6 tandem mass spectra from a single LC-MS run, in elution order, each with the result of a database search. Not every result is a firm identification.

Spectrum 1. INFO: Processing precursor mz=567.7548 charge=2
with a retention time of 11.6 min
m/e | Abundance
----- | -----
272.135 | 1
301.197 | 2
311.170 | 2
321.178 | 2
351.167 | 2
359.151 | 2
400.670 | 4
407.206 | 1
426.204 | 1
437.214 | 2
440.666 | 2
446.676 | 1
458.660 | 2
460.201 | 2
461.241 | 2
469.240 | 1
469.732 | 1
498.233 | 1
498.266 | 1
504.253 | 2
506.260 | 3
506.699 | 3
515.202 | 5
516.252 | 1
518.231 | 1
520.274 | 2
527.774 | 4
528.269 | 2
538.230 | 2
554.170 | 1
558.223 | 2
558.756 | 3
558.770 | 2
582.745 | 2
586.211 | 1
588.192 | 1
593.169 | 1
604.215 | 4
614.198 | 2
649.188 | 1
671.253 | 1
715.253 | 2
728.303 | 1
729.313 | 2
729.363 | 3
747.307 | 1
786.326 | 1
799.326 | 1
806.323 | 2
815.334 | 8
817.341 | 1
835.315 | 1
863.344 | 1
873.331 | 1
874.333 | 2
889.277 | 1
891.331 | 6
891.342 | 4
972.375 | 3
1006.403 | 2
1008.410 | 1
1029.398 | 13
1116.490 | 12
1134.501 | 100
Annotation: y6 at 728.303, y7 at 815.334, b3 at 407.206, b4 at 504.253, b7 at 891.342, b7-H2O at 873.331, a7 at 863.344, precursor-H2O^2 at 558.756, precursor at 1134.501
Putative IDs: {"YRSPY(ph)SGPK": "90%"}
Calculated mass: 1133.4907 Da | Matched intensity: 49% | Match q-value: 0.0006

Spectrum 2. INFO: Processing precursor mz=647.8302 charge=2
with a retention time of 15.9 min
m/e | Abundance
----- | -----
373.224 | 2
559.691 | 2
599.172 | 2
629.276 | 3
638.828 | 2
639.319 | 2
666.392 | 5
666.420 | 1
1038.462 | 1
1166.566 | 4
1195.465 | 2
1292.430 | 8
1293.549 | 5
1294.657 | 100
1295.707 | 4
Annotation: y3 at 373.224, y6 at 666.392, y8 at 1038.462, y9 at 1166.566, b4 at 629.276, precursor-H2O^2 at 638.828, precursor-NH3^2 at 639.319, precursor at 1294.657
Putative IDs: {"KKY(ph)EPPVPTR": "90%"}
Calculated mass: 1293.6482 Da | Matched intensity: 83% | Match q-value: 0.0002

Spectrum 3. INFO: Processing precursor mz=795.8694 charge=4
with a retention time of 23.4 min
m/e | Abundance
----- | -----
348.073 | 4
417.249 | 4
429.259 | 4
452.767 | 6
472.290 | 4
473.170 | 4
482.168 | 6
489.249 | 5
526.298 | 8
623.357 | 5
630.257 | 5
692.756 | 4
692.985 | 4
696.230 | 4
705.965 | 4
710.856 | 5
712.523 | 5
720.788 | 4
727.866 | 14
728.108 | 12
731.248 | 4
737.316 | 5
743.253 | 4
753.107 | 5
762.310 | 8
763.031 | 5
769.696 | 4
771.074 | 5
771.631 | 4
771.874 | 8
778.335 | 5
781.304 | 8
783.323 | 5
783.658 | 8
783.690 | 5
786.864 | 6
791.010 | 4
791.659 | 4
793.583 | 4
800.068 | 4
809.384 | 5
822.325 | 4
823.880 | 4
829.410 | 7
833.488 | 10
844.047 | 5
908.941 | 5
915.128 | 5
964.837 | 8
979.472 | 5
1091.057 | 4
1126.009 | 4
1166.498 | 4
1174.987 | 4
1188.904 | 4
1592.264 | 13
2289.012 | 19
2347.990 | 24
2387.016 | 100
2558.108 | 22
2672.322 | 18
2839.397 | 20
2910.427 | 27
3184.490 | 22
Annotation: y5 at 526.298, y6 at 623.357, y8 at 833.488, y8^2 at 417.249, y9^2 at 452.767, y28 at 2839.397, b7 at 696.230, b23 at 2347.990, b23^3 at 783.323, b25 at 2558.108, y21-NH3^2 at 1091.057, b23^3+i at 783.658
Putative IDs: {"SSS(ph)PAGETEGDREPQARPGEGTAPLPPPGQK": "30%", "S(ph)SSPAGETEGDREPQARPGEGTAPLPPPGQK": "20%", "SS(ph)SPAGETEGDREPQARPGEGTAPLPPPGQK": "5%"}
The doubt is over which residue is modified.

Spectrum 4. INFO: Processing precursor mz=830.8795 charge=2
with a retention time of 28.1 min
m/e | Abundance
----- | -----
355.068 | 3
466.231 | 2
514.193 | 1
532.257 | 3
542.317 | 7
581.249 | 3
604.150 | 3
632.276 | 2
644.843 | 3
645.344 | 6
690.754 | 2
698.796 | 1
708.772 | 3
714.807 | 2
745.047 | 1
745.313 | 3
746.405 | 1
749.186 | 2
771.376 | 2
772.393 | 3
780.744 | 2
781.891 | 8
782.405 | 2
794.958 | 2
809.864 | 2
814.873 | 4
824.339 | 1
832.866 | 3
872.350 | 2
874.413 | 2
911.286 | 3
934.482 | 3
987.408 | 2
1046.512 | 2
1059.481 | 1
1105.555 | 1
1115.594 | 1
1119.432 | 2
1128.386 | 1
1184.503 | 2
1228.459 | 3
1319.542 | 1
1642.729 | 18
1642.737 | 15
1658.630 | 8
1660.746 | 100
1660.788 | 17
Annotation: y4 at 542.317, y6 at 771.376, y10^2 at 644.843, b8 at 1119.432, b2-H2O at 355.068, b6-H2O at 872.350, precursor-H3PO4^2 at 781.891, precursor at 1660.746
Putative IDs: {"EY(ph)LLQYNDPNRR": "90%"}
Calculated mass: 1659.7406 Da | Matched intensity: 48% | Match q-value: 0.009

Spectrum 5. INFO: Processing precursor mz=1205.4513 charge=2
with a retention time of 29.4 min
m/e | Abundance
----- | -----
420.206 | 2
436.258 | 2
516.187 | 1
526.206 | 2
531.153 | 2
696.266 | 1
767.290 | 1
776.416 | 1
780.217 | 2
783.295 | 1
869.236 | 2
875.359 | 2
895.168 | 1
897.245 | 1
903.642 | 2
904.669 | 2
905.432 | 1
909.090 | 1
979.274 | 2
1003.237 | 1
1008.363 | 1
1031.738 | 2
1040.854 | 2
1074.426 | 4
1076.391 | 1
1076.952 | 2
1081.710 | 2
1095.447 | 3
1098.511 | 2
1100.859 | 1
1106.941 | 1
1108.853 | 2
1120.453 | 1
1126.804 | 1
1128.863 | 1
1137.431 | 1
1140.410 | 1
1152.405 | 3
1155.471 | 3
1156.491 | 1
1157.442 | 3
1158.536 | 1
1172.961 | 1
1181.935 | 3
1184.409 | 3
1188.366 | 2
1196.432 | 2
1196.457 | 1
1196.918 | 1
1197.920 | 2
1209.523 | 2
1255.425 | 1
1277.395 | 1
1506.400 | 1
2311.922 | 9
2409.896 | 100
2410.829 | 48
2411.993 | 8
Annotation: y4 at 516.187, y11 at 1155.471, b6 at 696.266, b7 at 783.295, b9 at 1074.426, b10 at 1255.425, b10-H3PO4 at 1157.442, precursor-H2O^2 at 1196.432, precursor-NH3^2 at 1196.918, precursor at 2409.896
Putative IDs: {"GSDYSWSYQT(ph)PPSSPSSS(ph)SSR": "20%", "GSDYSWSYQT(ph)PPSSPSSSSS(ph)R": "20%", "GSDYSWSYQT(ph)PPSSPSSSS(ph)SR": "20%", "GSDYSWSYQT(ph)PPSS(ph)PSSSSSR": "5%"}
The doubt is over which residue is modified.

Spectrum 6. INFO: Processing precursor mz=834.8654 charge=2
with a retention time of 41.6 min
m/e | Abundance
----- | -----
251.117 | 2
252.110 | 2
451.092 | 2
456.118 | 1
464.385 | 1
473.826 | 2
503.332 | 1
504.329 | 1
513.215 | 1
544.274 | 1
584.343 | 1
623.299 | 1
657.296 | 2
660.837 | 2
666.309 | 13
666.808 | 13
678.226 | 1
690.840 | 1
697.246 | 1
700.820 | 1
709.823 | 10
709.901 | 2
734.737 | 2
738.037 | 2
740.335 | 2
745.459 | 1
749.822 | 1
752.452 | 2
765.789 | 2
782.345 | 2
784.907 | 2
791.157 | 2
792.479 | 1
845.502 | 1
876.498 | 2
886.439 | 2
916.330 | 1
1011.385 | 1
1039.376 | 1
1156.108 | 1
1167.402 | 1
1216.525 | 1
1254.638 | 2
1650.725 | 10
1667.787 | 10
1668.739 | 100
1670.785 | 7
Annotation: y4 at 503.332, y6 at 745.459, y7 at 876.498, y10^2 at 666.309, y11^2 at 709.823, b5 at 678.226, y11-H2O^2 at 700.820, y12-H2O^2 at 782.345, precursor at 1668.739, y10^2+i at 666.808
Putative IDs: {"SYSPY(ph)DMLESIRK": "90%"}
Calculated mass: 1667.7266 Da | Matched intensity: 64%

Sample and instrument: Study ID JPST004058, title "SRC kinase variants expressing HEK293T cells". The sample comes from Homo sapiens. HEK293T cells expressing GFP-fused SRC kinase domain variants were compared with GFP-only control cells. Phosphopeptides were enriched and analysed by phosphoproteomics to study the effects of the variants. Experimental condition: strain: HEK293T; material: cell lysate; extract: TiO2 phosphopeptide enrichment. Protein cleavage by trypsin.